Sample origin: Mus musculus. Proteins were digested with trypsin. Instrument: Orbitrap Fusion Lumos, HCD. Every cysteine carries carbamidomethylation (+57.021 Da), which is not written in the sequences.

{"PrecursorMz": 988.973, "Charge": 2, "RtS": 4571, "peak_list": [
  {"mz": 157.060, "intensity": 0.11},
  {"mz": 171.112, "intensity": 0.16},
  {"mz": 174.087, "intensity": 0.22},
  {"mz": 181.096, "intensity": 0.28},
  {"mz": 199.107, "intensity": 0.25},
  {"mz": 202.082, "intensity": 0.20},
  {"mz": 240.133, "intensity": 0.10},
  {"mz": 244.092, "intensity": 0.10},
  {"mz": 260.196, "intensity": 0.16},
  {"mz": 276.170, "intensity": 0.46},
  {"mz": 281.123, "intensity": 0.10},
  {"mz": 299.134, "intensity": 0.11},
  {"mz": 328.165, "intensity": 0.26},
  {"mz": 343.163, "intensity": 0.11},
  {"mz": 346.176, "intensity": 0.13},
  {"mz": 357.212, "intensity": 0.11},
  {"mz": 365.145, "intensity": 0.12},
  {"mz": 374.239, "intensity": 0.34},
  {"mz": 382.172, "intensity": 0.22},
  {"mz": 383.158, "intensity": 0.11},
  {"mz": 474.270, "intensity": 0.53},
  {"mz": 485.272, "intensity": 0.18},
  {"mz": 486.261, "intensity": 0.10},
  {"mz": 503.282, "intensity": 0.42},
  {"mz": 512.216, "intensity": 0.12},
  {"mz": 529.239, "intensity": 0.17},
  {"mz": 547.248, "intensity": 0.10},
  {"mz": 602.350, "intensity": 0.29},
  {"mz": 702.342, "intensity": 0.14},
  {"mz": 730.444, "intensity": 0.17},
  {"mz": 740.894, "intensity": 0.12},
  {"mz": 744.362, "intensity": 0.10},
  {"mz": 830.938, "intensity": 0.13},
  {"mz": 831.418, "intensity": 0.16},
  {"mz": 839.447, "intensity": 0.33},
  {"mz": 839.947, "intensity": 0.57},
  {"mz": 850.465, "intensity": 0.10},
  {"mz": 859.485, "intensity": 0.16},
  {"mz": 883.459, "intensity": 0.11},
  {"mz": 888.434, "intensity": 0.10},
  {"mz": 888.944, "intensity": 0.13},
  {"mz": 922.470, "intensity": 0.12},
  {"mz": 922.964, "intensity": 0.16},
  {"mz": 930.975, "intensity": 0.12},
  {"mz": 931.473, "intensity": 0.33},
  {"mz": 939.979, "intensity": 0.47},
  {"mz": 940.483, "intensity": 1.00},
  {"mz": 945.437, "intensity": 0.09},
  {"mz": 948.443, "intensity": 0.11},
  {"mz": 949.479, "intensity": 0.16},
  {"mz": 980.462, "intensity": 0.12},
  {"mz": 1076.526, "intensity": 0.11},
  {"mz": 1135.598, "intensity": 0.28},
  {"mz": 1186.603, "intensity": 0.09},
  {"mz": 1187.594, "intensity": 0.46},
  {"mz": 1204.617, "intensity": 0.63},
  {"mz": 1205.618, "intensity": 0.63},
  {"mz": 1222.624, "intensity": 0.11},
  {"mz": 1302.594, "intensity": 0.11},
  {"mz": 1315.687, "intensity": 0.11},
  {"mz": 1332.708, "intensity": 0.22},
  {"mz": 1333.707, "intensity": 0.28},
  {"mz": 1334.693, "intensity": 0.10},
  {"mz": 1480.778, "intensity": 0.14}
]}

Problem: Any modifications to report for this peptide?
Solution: Affirmative: phosphorylation on S7.

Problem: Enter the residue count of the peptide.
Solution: 16 amino acid residues.

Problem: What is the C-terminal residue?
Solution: Residue: lysine (K).

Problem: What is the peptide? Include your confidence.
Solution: NSPTFKS[Phospho]FEEKVENLK, 0.99

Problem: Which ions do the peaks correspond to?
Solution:
260.196 → y2 +LK
374.239 → y3 +N
503.282 → y4 +E
602.350 → y5 +V
730.444 → y6 +K
859.485 → y7 +E
1135.598 → y9 +FE
1302.594 → y10 +S[Phospho]
888.434 → y14(2+)
202.082 → b2 +NS
299.134 → b3 +P
547.248 → b5 +TF
357.212 → y3-17
485.272 → y4-18
1204.617 → y10-98
1332.708 → y11-98
839.447 → y14-98(2+)
281.123 → b3-18
382.172 → b4-18
383.158 → b4-17
529.239 → b5-18
744.362 → b7-98
174.087 → a2
939.979 → prec-98(2+)
980.462 → prec-17(2+)
328.165 → internal PTF-18
343.163 → internal VEN
346.176 → internal PTF
474.270 → internal PTFK
839.947 → y14-98(2+) M+1
940.483 → prec-98(2+) M+1
1205.618 → y10-98 M+1
1333.707 → y11-98 M+1